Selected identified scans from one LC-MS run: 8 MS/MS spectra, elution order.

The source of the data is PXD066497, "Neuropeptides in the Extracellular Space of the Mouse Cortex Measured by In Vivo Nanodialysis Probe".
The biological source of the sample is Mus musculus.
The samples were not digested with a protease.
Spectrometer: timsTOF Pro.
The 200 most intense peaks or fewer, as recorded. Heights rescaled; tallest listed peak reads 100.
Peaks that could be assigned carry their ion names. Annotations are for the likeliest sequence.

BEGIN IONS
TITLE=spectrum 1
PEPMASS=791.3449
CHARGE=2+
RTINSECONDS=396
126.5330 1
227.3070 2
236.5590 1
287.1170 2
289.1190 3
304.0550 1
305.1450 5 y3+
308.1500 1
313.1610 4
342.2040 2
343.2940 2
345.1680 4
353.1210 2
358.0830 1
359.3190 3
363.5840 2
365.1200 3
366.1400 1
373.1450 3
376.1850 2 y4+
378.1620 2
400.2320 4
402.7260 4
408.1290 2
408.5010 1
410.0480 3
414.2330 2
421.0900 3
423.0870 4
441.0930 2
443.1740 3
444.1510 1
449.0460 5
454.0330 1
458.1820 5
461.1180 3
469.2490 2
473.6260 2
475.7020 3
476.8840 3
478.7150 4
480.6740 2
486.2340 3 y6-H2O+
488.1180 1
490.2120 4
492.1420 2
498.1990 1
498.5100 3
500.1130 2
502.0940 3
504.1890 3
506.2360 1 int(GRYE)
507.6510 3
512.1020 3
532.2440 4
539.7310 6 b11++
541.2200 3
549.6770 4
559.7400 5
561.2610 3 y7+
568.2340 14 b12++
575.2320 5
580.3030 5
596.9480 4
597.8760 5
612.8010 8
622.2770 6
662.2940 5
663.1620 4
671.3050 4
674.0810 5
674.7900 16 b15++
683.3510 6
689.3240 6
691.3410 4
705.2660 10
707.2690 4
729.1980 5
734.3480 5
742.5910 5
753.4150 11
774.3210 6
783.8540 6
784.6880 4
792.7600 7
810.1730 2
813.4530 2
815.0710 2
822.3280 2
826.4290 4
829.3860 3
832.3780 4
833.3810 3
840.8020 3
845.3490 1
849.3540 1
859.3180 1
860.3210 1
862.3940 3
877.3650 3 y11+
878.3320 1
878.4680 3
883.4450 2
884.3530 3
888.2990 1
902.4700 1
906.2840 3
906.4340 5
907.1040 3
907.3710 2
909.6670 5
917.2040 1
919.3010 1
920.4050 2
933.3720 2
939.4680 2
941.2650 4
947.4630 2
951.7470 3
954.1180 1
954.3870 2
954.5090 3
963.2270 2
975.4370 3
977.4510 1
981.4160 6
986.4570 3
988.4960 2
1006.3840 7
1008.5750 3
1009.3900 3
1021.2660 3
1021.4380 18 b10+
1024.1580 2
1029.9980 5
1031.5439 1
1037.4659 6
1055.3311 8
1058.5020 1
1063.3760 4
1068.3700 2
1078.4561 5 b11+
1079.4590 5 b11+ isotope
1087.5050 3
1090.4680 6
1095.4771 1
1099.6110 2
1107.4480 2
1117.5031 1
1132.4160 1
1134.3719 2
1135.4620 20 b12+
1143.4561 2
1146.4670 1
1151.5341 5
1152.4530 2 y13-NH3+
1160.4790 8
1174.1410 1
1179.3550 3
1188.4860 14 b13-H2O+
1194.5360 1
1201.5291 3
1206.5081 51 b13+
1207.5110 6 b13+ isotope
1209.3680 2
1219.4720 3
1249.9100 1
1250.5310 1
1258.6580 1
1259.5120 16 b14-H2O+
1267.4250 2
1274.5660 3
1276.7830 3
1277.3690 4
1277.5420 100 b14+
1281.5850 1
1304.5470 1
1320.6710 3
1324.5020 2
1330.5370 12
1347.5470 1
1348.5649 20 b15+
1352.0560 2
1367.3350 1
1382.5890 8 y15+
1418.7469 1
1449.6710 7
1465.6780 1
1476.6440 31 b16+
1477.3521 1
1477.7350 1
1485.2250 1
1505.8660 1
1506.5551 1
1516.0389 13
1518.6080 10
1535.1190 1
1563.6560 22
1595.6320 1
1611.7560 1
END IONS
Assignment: AQGRYEGSGDGGAAAQS (confident)
Error: -4.0 ppm | Protein's organism: Mus musculus | Neutral mass: 1580.675 Da

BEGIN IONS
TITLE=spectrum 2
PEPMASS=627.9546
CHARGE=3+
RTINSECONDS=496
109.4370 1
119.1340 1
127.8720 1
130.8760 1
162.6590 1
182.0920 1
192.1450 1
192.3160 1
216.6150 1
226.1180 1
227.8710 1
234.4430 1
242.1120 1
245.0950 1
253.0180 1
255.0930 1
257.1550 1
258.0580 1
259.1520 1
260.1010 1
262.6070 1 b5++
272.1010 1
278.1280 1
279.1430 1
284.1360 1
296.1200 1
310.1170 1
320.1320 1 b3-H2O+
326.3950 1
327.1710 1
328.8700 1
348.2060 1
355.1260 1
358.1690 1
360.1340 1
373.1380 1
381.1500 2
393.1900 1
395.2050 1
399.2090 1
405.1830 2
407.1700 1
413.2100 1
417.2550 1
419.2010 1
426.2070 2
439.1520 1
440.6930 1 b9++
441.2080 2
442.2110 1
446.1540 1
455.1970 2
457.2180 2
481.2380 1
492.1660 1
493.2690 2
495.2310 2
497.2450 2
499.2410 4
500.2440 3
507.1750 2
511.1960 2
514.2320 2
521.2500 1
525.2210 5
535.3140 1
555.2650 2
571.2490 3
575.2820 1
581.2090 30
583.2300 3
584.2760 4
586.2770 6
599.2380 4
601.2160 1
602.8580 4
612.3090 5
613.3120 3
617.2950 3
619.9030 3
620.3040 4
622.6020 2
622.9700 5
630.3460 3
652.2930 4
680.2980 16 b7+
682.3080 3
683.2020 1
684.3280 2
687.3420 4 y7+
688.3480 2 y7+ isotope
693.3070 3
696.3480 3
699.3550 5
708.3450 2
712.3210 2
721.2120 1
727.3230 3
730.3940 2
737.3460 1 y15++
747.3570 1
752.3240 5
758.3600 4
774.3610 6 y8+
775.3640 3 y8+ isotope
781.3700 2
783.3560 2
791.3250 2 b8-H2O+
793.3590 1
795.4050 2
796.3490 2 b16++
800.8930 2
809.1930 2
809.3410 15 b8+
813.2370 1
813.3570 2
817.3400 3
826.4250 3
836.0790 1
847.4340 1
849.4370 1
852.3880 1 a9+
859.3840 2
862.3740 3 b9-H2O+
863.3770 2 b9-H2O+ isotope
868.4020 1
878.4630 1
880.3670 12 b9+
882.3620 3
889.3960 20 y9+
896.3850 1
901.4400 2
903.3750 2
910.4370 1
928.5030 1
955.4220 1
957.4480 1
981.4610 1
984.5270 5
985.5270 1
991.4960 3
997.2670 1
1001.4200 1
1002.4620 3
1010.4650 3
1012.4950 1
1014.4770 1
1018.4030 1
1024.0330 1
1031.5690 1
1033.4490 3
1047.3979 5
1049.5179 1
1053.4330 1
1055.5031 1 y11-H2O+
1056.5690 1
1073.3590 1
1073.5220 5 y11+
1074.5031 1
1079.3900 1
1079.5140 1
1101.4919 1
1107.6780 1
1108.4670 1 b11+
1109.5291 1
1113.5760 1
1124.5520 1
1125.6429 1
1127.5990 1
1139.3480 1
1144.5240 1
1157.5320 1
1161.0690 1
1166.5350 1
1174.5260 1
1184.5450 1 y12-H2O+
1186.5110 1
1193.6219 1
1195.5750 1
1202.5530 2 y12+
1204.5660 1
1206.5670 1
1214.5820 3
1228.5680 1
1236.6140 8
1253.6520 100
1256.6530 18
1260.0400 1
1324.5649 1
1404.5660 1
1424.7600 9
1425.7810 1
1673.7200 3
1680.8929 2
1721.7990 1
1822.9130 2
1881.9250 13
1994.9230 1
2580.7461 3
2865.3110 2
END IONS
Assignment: HAEADGVEALDSTSHAKSG (fairly confident)
Error: -4.3 ppm | Protein's organism: Mus musculus | Neutral mass: 1880.842 Da

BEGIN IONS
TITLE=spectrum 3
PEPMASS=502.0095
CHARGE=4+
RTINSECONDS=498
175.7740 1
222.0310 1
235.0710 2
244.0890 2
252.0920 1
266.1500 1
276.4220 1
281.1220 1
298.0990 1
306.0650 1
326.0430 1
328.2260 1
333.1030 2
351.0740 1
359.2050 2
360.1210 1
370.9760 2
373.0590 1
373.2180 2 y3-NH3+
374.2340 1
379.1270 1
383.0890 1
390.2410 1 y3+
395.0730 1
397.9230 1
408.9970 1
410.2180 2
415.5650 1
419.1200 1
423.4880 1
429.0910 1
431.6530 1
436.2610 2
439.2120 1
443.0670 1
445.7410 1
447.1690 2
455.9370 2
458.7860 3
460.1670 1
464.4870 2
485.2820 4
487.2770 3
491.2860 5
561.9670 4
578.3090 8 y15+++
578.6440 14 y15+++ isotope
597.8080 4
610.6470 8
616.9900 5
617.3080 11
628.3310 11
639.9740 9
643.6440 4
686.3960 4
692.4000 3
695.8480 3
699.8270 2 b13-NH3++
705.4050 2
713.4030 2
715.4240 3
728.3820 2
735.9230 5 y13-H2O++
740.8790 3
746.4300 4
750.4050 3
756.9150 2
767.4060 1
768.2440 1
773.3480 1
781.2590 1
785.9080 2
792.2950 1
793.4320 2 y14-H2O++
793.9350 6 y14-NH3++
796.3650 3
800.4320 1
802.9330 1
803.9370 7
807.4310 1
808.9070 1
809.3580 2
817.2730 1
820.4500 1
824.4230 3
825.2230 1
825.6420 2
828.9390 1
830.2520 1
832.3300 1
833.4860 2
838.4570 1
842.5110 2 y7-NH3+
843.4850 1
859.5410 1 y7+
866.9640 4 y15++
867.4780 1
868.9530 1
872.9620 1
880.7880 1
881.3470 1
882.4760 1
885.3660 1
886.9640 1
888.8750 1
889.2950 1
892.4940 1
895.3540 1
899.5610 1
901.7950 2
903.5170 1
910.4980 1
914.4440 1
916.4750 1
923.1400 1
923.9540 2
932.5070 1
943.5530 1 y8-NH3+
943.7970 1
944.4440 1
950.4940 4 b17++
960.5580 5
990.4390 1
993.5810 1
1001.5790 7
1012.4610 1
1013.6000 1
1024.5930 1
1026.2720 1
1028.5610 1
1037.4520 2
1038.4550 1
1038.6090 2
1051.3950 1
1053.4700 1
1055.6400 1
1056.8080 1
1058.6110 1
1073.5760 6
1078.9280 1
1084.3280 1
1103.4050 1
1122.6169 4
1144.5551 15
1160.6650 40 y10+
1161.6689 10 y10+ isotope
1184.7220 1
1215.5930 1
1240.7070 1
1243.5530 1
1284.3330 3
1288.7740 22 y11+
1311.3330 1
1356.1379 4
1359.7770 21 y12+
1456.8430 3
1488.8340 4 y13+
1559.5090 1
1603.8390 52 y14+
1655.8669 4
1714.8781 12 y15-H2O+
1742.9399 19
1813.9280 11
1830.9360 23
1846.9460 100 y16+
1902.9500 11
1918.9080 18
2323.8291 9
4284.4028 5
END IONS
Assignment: SANEDEAKAETIRSLRKS (fairly confident)
Error: -7.3 ppm | Protein's organism: Mus musculus | Neutral mass: 2004.009 Da

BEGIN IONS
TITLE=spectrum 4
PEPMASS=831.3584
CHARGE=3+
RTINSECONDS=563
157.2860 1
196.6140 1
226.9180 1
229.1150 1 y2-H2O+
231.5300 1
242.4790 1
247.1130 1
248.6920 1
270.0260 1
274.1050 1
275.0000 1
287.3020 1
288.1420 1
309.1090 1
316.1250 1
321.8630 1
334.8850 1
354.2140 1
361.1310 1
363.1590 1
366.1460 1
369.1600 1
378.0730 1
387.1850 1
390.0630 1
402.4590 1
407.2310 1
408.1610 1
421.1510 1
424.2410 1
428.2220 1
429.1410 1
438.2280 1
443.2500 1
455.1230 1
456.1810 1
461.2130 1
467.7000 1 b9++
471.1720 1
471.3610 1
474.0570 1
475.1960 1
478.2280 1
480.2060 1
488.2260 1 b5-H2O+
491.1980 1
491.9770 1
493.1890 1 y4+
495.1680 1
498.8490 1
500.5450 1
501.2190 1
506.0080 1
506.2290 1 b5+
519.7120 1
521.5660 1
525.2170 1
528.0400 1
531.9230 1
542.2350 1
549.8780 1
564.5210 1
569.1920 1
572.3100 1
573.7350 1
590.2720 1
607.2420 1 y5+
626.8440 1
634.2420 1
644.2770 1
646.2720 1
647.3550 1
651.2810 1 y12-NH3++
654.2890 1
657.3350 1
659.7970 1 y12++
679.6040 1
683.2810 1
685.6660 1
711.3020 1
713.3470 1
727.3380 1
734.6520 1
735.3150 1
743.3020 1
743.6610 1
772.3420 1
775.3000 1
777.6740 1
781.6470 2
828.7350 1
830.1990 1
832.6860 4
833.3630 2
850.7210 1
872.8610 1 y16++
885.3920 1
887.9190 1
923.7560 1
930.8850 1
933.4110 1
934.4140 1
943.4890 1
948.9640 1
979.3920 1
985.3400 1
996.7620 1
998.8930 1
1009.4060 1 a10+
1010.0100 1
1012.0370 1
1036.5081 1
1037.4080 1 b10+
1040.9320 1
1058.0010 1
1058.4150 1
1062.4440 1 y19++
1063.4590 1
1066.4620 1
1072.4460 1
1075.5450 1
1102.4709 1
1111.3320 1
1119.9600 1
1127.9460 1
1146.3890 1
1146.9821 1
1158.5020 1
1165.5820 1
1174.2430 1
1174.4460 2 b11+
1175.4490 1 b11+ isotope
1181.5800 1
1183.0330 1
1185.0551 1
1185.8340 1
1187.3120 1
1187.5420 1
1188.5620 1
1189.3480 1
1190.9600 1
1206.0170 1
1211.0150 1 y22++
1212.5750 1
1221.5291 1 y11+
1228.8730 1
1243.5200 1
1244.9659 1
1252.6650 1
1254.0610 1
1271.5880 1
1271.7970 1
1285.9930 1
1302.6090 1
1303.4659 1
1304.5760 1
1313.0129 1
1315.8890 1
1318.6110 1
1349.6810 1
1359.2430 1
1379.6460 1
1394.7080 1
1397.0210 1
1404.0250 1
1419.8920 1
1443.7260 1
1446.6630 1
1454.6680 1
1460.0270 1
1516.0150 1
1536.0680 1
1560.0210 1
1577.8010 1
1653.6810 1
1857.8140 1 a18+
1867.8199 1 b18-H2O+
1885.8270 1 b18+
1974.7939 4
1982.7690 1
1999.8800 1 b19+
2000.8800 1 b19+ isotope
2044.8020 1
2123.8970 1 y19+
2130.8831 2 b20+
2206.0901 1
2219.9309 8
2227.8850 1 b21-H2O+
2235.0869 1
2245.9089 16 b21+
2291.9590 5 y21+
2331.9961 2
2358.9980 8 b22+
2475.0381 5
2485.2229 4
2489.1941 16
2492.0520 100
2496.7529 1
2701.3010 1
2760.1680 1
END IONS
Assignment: AEAPHQNGECHPNEKGSVNMDLD (fairly confident)
Error: +1.7 ppm | Protein's organism: Mus musculus | Neutral mass: 2491.053 Da

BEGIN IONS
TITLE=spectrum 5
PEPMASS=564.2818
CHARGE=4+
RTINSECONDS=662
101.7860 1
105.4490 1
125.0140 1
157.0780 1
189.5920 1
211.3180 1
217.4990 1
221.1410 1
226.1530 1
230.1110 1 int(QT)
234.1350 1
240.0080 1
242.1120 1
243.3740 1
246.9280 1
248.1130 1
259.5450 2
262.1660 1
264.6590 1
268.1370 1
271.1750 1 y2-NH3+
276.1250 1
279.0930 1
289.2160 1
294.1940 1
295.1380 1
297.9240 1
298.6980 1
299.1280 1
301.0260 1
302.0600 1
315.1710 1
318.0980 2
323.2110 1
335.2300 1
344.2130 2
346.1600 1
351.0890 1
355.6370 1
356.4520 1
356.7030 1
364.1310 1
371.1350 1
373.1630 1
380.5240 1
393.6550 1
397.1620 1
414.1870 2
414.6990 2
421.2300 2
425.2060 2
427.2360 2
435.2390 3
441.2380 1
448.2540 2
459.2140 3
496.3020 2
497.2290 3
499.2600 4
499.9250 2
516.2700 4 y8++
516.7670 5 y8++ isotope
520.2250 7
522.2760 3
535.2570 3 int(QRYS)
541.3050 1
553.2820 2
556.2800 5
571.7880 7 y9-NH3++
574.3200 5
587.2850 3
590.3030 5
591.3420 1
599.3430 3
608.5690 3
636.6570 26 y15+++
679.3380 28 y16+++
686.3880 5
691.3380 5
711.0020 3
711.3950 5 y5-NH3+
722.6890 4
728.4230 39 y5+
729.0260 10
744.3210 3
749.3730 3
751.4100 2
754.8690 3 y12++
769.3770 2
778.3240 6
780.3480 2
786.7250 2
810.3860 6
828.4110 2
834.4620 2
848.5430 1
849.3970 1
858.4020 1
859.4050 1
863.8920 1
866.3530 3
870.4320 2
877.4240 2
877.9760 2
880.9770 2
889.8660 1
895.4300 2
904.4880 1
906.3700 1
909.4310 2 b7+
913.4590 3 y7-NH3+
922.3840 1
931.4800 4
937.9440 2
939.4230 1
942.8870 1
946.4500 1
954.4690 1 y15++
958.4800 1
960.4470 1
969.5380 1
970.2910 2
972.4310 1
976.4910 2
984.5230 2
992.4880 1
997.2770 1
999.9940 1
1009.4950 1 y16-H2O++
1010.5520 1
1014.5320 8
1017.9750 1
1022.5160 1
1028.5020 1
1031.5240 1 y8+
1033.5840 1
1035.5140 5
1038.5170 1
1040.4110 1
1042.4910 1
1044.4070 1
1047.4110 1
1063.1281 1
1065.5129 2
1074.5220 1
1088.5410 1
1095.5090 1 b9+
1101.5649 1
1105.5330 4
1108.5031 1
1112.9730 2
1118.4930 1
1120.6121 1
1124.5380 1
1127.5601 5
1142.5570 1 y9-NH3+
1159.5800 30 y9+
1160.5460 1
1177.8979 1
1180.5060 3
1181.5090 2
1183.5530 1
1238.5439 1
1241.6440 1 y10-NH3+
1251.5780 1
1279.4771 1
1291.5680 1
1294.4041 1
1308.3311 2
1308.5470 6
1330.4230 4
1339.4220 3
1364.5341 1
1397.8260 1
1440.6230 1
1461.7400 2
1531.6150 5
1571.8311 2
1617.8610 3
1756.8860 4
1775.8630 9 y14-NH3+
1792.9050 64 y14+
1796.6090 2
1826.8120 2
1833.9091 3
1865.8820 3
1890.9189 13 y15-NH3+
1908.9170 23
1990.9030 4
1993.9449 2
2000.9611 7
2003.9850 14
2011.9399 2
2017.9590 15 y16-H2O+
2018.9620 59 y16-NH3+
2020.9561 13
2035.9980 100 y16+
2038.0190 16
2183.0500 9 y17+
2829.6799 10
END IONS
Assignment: AFQDQRYSVQTSDHRFLR (confident)
Error: -2.6 ppm | Protein's organism: Mus musculus | Neutral mass: 2253.098 Da

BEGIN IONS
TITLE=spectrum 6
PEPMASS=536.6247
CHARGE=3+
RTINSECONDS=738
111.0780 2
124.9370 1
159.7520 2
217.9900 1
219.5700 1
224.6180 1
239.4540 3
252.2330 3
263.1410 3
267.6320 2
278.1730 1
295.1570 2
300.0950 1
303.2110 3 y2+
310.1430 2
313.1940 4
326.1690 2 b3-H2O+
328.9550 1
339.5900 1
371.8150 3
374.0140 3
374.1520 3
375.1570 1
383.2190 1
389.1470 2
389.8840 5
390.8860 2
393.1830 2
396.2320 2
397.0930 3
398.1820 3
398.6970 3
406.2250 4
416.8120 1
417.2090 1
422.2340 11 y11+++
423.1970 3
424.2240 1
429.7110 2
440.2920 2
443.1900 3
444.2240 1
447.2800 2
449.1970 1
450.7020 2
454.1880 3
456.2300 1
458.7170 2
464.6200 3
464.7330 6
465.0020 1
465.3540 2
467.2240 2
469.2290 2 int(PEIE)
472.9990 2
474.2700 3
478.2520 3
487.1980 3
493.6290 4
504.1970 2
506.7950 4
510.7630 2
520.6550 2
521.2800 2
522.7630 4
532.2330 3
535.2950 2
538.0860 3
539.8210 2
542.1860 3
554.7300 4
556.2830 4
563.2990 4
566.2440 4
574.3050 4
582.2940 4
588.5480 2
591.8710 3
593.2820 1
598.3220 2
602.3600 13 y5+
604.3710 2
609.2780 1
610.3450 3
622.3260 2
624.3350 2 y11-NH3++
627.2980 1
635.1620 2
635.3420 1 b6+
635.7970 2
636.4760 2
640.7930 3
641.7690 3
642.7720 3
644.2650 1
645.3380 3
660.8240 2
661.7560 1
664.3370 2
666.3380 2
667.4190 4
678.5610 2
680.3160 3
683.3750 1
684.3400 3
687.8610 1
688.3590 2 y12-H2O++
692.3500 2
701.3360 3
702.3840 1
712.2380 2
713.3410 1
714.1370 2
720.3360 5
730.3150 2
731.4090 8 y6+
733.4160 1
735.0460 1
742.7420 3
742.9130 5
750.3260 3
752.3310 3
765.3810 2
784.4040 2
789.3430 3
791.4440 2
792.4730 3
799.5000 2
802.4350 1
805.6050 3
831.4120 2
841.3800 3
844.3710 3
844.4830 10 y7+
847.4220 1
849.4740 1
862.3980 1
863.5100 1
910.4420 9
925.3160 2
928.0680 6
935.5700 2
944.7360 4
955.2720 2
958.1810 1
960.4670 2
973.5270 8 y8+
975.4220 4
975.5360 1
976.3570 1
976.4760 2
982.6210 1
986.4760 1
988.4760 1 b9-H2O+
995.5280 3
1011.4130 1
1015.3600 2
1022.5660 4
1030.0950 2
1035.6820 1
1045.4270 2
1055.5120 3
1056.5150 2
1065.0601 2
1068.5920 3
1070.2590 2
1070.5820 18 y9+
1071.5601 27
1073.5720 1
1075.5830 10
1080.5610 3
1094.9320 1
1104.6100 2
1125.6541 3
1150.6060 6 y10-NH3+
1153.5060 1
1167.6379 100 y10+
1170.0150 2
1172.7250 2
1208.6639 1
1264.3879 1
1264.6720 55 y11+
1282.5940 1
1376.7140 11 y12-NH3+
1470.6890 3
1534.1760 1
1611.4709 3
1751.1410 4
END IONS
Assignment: LTEPPPEIEGEIKR (confident)
Error: -2.7 ppm | Protein's organism: Mus musculus | Neutral mass: 1606.852 Da

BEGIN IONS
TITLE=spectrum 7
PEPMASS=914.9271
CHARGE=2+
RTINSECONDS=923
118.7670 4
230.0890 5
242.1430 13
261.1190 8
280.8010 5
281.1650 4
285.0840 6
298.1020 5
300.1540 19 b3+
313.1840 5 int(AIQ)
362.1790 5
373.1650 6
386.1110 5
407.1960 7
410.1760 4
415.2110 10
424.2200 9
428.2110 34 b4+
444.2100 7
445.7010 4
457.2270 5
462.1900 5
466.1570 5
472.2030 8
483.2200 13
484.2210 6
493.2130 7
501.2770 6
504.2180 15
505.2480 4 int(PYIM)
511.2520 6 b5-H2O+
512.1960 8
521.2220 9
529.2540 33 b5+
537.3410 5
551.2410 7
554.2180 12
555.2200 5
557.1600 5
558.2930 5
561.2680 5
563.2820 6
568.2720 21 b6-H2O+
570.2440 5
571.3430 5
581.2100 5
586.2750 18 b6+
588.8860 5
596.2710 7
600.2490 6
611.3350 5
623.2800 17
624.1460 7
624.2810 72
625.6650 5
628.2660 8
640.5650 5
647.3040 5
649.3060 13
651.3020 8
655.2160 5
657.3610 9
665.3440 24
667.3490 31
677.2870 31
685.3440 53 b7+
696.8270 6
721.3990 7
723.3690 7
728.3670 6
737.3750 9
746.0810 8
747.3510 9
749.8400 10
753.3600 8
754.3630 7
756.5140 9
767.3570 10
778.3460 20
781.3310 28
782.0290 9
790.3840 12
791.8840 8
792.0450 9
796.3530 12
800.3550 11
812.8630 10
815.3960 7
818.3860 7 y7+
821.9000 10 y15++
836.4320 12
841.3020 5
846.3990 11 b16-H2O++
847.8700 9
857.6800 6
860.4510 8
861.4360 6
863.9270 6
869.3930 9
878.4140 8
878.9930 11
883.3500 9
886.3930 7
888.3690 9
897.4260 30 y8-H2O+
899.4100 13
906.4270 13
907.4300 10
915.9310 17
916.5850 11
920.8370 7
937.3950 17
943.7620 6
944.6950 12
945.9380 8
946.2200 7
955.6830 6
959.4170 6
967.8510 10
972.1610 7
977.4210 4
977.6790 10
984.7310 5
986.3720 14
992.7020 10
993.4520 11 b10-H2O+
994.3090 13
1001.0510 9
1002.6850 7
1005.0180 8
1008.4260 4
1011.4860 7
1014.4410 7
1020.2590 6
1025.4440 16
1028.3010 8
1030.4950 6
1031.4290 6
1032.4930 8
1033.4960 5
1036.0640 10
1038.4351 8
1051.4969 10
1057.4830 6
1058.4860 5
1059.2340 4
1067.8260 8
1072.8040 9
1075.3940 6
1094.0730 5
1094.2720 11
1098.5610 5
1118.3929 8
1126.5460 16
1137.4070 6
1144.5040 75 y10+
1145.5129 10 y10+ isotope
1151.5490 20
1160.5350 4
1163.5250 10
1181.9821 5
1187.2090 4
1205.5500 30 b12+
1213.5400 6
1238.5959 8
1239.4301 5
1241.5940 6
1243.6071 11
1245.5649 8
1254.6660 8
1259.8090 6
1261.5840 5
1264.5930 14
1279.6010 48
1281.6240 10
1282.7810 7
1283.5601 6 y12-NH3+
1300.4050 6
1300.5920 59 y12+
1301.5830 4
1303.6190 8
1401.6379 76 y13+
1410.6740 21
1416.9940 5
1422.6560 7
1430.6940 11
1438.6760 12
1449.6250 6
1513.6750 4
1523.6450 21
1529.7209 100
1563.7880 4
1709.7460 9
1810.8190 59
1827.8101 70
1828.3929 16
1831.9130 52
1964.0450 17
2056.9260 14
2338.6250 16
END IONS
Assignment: DAIQTGVDNPGHPYIMT (fairly confident)
Error: -3.6 ppm | Protein's organism: Mus musculus | Neutral mass: 1827.840 Da

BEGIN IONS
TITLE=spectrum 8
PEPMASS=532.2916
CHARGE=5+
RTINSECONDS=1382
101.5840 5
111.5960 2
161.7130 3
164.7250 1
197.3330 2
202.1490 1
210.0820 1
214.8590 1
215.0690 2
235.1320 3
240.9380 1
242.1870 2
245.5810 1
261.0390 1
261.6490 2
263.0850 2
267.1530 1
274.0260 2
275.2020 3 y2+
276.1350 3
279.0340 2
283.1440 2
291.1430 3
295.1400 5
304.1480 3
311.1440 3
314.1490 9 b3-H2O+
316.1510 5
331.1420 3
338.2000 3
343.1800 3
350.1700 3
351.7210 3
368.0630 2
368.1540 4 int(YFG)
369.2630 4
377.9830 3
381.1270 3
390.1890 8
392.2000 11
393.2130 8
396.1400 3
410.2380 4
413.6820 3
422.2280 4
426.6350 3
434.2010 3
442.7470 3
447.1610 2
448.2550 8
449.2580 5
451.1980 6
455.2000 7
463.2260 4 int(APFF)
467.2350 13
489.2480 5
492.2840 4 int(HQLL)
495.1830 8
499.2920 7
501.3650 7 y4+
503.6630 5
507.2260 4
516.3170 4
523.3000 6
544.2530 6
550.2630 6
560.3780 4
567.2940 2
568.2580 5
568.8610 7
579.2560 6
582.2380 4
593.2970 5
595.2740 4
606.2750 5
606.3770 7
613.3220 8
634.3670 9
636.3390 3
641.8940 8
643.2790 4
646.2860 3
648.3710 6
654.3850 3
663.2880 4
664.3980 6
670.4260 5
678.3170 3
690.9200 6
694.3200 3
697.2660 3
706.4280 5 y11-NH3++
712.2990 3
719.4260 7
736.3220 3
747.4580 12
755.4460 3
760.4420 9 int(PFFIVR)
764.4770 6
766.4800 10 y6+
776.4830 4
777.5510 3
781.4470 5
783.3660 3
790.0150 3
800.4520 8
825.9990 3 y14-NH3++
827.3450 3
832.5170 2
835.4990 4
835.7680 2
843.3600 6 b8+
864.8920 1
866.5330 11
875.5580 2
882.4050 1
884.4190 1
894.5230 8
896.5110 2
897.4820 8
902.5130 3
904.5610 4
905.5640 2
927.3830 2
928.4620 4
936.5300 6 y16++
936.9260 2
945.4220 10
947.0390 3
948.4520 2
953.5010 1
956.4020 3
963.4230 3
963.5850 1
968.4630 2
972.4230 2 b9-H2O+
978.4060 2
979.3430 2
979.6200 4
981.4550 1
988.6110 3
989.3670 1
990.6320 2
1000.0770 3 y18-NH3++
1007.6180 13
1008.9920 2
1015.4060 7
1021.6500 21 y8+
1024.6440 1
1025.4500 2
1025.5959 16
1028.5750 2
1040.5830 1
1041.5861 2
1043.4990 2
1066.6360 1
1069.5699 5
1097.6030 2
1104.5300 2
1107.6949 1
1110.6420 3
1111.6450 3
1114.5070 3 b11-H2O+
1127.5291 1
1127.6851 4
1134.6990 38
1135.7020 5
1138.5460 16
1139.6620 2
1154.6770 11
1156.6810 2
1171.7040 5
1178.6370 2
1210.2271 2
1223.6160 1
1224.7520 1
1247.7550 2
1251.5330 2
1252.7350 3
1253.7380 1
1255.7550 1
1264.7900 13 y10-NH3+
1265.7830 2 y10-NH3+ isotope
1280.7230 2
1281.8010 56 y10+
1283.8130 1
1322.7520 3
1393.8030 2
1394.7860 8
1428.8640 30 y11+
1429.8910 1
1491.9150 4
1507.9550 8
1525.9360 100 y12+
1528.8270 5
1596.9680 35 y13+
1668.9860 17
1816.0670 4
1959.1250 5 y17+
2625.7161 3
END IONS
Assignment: MTVYFGSGFAAPFFIVRHQLLKK (fairly confident)
Error: -5.1 ppm | Protein's organism: Mus musculus | Neutral mass: 2656.422 Da